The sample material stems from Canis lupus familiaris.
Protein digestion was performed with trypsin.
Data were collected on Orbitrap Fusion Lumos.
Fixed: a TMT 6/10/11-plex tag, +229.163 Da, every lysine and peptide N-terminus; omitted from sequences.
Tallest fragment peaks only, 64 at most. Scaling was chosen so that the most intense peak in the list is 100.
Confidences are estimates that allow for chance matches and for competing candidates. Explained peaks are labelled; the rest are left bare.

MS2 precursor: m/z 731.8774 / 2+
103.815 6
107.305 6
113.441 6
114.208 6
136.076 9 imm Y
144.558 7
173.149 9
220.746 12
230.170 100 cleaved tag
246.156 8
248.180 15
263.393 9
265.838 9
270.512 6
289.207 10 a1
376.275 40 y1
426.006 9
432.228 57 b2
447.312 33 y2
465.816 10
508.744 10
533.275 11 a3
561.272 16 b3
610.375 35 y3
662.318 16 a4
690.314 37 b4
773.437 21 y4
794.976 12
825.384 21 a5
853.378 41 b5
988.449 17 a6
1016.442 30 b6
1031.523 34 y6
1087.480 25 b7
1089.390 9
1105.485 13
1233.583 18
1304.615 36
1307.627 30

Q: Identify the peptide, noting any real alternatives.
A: SDEEYYAK (very strong, 99%)

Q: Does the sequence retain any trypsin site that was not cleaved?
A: The peptide contains none.

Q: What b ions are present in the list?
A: b2, b3, b4, b5, b6 and b7.